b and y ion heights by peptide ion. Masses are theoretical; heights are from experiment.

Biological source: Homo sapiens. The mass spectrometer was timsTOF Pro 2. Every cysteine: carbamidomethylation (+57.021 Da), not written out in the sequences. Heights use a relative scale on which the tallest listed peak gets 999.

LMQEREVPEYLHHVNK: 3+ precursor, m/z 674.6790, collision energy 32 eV
(568.796, 883) <y9++>
(634.342, 934) <y5>
(658.334, 528) <b5>
(747.426, 528) <y6>
(763.377, 999) <b12++>
(787.377, 65) <b6>
(831.906, 680) <b13++>
(886.445, 413) <b7>
(910.489, 507) <y7>
(1039.532, 65) <y8>
(1136.585, 319) <y9>

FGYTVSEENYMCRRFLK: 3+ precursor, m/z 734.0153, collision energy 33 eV
(368.160, 494) <b3>
(469.208, 273) <b4>
(568.277, 169) <b5>
(587.305, 228) <y8++>
(644.326, 470) <y9++>
(708.847, 408) <y10++>
(773.369, 709) <y11++>
(816.885, 612) <y12++>
(866.419, 512) <y13++>
(913.394, 173) <b8>
(916.943, 999) <y14++>
(998.474, 508) <y15++>
(1026.985, 456) <y16++>
(1027.467, 474) <b16++>

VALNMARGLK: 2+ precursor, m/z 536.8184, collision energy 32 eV
(398.240, 461) <b4>
(473.319, 427) <y4>
(529.280, 309) <b5>
(544.357, 995) <y5>
(675.397, 461) <y6>
(756.419, 431) <b7>
(789.440, 999) <y7>
(813.440, 450) <b8>
(902.524, 865) <y8>
(926.524, 76) <b9>
(973.561, 385) <y9>

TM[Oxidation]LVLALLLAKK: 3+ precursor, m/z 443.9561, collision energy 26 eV
(346.245, 77) <y3>
(362.174, 333) <b3>
(459.329, 236) <y4>
(461.243, 240) <b4>
(572.413, 999) <y5>
(574.327, 395) <b5>
(645.364, 407) <b6>
(685.497, 197) <y6>
(756.534, 174) <y7>
(758.448, 244) <b7>
(869.618, 209) <y8>

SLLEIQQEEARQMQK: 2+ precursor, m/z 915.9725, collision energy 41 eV
(443.250, 991) <b4>
(556.334, 564) <b5>
(684.393, 785) <b6>
(690.372, 587) <y5>
(761.409, 511) <y6>
(941.494, 191) <b8>
(1147.552, 366) <y9>
(1275.611, 999) <y10>
(1297.675, 480) <b11>
(1388.695, 198) <y11>